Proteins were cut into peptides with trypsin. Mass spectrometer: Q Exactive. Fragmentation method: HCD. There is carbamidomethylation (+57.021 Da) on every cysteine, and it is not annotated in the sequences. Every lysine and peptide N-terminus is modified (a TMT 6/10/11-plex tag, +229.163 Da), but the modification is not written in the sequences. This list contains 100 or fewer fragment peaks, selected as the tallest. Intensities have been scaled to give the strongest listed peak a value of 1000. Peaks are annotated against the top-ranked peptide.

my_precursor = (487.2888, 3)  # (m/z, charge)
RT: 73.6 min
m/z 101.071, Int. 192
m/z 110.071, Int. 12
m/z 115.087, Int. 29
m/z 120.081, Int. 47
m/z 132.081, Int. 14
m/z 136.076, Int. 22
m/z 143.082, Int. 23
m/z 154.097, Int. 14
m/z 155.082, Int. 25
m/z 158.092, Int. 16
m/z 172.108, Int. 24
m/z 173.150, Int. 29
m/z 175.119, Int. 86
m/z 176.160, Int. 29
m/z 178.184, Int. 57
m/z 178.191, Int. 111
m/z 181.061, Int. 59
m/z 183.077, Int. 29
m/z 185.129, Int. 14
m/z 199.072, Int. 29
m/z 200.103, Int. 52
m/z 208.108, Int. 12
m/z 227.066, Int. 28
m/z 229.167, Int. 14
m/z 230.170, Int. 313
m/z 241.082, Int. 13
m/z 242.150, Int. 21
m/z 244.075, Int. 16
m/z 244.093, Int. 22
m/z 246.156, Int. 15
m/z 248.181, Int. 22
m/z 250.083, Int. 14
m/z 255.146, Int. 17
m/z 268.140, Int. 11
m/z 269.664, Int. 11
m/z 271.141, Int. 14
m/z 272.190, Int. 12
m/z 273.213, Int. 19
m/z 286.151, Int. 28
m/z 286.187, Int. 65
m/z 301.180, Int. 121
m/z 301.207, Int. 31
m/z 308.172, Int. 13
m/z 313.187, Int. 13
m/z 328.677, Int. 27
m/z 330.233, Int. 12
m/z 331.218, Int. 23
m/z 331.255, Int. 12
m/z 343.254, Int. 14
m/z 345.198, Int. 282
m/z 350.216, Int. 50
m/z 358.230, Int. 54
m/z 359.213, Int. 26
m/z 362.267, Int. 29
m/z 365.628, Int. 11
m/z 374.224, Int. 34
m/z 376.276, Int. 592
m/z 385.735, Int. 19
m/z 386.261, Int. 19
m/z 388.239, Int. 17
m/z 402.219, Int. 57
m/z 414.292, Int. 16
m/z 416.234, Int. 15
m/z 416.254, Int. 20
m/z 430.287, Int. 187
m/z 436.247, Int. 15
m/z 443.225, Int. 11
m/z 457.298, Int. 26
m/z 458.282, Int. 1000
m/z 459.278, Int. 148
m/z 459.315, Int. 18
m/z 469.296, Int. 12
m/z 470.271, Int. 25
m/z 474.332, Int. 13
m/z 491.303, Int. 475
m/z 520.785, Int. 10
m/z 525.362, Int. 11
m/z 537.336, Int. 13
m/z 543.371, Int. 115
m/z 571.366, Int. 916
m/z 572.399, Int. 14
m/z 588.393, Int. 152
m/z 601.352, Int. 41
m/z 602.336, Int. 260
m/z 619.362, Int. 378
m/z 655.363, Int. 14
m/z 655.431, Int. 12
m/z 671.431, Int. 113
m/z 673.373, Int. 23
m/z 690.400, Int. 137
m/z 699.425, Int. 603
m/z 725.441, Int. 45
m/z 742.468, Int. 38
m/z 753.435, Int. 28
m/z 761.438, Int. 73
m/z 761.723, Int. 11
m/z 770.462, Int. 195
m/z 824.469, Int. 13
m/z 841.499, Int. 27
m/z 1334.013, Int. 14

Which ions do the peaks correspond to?
376.276 y1 +K, 491.303 y2 +D, 246.156 y2^2, 619.362 y3 +Q, 690.400 y4 +A, 761.438 y5 +A, 345.198 b1 +D, 458.282 b2 +L, 571.366 b3 +L, 699.425 b4 +Q, 770.462 b5 +A, 841.499 b6 +A, 601.352 y3-18, 602.336 y3-17, 301.180 y3-18^2, 673.373 y4-17, 436.247 y6-18^2, 753.435 b5-17, 824.469 b6-17, 430.287 a2, 543.371 a3, 671.431 a4, 742.468 a5, 115.087 internal-AA-28, 143.082 internal-AA, 172.108 internal-QA-28, 200.103 internal-QA, 242.150 internal-LQ, 244.093 internal-QD, 271.141 internal-QAA, 313.187 internal-LQA, 101.071 imm Q, 230.170 cleaved tag

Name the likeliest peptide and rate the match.
#1 DLLQAAQDK - 0.99

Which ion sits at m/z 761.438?
Assignment for m/z 761.438: y5, i.e. the last 5 residues (AAQDK), charge 1+.

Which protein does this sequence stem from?
Laminin subunit beta-2 (LAMB2, P55268), residues 1740 to 1748.

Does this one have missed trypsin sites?
Missed sites: 0.

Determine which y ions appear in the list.
y1, y2, y3, y4 and y5.